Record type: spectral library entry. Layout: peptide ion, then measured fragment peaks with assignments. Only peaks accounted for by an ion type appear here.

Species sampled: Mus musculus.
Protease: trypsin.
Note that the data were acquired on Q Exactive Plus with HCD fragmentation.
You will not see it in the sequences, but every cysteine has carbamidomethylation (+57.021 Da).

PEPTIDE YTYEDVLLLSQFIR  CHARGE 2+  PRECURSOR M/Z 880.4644
136.075: 98 (immonium Y)
173.128: 10 (int LS-CO)
175.119: 42 (y1)
183.112: 8 (int LS-H2O)
185.164: 4 (int VL-CO)
199.180: 29 (int LL-CO)
201.123: 19 (int LS)
213.159: 7 (int VL)
216.097: 4 (int SQ)
227.175: 9 (int LL)
237.123: 30 (a2)
247.107: 24 (b2-H2O)
265.118: 36 (b2)
288.202: 11 (y2)
293.112: 13 (int YE)
328.186: 12 (int DVL)
394.162: 7 (int TYE)
408.139: 28 (int YED)
410.170: 17 (b3-H2O)
435.272: 12 (y3)
507.207: 7 (int YEDV)
509.186: 12 (int TYED)
563.329: 10 (y4)
650.360: 81 (y5)
672.248: 10 (b5)
763.446: 79 (y6)
771.321: 4 (b6)
876.528: 82 (y7)
989.614: 100 (y8)
1088.681: 34 (y9)
1203.710: 48 (y10)
1332.751: 36 (y11)
1495.814: 26 (y12)
Confidence: 0.99